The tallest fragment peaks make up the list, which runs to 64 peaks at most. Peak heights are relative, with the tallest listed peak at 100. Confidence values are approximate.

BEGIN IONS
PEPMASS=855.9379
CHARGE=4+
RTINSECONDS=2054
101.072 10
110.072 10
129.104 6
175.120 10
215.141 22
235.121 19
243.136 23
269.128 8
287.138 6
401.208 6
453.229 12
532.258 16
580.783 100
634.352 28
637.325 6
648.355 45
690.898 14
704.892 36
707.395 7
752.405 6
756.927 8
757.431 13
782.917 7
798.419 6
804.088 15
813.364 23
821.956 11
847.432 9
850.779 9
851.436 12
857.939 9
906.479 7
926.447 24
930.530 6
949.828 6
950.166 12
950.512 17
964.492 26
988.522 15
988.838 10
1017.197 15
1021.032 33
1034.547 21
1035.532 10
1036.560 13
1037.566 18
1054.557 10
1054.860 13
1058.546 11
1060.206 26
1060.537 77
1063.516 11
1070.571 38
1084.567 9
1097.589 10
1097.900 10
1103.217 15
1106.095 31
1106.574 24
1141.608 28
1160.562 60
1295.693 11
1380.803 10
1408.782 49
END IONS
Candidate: IEESDMYLRPDPDTFVVFPWRPKEGAVAR - 90%
Monoisotopic mass: 3419.6972 Da; Mass error: +7.4 ppm; Explained intensity: 22%; Bond coverage: 9 of 28; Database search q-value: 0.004; Precursor neutral mass: 3419.722 Da; Order not shown by the fragments: S4-D5, M6-D11, P12-D13, T14-V16, F18-A28
Interpreted peaks: y1 = 175.120, y12^2 = 707.395, y13^2 = 756.927, y16^2 = 930.530, y18^2 = 1036.560, y24^3 = 949.828, y26^3 = 1017.197, y27^3 = 1060.206, y28^3 = 1103.217, b2 = 243.136, a2 = 215.141, p-H2O^4 = 851.436, y13^2 iso1 = 757.431, y24^3 iso1 = 950.166, y27^3 iso1 = 1060.537
Another precursor seems to contribute: GTQAAVLVDRFHIPHISTGDMFR, charge 3, m/z 856.78; its peaks: b3 = 287.138, y3 = 453.229, y7 = 813.364, y8 = 926.447, y10 = 1160.562, b12 = 1295.693, b13 = 1408.782

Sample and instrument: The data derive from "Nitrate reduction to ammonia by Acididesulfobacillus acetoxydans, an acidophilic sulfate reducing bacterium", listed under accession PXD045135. The material is from Acididesulfobacillus acetoxydans. Sample conditions: strain: DSM 29876; material: cells; medium: anoxic basal medium with glycerol and yeast extract; time: mid-exponential phase; treatment: nitrate as electron acceptor (20 mM nitrate). Digestion was done with trypsin. The instrument in this experiment was Orbitrap Exploris 480; ions were fragmented by HCD.